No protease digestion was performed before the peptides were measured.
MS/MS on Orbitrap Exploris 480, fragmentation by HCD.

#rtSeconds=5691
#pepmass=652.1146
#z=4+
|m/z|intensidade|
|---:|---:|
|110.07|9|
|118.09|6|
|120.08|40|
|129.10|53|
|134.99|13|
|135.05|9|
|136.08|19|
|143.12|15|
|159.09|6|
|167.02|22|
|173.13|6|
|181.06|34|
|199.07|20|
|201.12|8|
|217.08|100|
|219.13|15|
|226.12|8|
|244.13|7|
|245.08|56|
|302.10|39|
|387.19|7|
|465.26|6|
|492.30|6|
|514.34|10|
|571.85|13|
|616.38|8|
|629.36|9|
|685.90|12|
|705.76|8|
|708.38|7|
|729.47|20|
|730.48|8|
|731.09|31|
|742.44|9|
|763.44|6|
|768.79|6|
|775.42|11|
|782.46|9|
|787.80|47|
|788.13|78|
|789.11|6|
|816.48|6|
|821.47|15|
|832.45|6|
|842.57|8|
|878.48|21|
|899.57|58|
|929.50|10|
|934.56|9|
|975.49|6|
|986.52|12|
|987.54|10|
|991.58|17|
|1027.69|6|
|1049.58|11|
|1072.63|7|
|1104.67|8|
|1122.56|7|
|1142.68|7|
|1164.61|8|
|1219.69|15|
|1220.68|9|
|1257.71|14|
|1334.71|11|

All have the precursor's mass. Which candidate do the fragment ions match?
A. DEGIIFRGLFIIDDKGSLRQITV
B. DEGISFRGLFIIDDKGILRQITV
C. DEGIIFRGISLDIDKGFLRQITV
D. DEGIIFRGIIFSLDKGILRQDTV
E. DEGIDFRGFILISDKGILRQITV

B, which is DEGISFRGLFIIDDKGILRQITV.

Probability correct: 0.99
Labelled peaks:
118.09: y1
120.08: Imm-F
201.12: y2-18
217.08: a2
219.13: y2
244.13: internal DK
245.08: b2
302.10: b3
387.19: internal EGIS
514.34: y9^2
571.85: y10^2
616.38: y5
629.36: y11^2
685.90: y12^2
729.47: y6
731.09: y19^3
742.44: y13^2
768.79: y20^3
787.80: y21^3
788.13: y21^3 M+1
899.57: y8
975.49: b9
986.52: b18-18^2
1122.56: b10
1142.68: y10
1257.71: y11